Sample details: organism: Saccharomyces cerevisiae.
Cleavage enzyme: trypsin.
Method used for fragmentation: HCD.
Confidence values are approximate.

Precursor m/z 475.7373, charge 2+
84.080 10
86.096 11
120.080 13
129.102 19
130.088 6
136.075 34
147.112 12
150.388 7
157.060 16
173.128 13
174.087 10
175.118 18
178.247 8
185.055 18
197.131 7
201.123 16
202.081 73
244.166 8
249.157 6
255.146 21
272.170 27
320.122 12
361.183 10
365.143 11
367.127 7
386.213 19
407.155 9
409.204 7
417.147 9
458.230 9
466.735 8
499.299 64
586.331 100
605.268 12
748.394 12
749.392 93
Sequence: SNYSLNPR
Certainty: confident
Other contenders: none
Formula: C40H63N13O14
Precursor mass error: -1.8 ppm
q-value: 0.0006
Neutral mass: 949.460 Da
Order taken from the database: S1-N2
Marked peaks:
y(1)	175.118
y(2)	272.170
y(3)	386.213
y(4)	499.299
y(5)	586.331
y(6)	749.392
b(2)	202.081
b(3)	365.143
y(2)-17	255.146
b(2)-17	185.055
a(2)	174.087
precursor-18(2+)	466.735
int(SL-28)	173.128
int(SL)	201.123
imm L/I	86.096
imm Y	136.075